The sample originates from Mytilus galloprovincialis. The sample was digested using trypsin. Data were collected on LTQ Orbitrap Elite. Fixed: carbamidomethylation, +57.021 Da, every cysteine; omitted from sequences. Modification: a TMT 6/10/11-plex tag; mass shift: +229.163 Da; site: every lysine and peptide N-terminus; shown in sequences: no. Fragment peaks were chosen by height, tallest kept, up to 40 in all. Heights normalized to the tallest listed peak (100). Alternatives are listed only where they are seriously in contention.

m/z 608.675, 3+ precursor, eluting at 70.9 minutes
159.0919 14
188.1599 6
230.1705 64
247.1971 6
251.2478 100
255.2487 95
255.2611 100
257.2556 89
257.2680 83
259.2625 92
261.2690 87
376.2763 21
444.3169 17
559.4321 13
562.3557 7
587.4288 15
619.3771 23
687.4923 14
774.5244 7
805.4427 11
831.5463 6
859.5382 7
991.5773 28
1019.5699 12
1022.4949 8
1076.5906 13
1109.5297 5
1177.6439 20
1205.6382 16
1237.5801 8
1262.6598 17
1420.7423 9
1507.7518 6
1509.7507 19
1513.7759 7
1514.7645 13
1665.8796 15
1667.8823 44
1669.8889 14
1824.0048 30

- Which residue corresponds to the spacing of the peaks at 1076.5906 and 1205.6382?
  Peak-to-peak difference 129.0476; matches glutamate (E), residue mass 129.0426.

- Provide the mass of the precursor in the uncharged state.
  The expression (m/z − 1.00728) × 3 evaluates to 1823.003 Da.

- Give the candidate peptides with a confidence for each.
  KQSGCGEGWK
Reliability: confident

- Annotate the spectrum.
  tag ion 230.1705
p 1824.0048
a5 991.5773
y3 619.3771
y1 376.2763
a7 1177.6439
b8 1262.6598
b7 1205.6382
b1 587.4288
a2 687.4923
imm(W) 159.0919
a1 559.4321
b6 1076.5906
b5 1019.5699
y5 805.4427
y7 1022.4949
y9 1237.5801
y2 562.3557
b4 859.5382
a3 774.5244
a4 831.5463
y8 1109.5297

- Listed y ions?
  y1, y2, y3, y5, y7, y8 and y9.

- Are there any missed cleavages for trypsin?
  1 left uncut: after K1.

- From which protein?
  NADH-ubiquinone oxidoreductase 75 kDa subunit, mitochondrial (MGAL_10B061494, A0A8B6H6W6), residues 596 to 605.

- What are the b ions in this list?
  b1, b4, b5, b6, b7 and b8.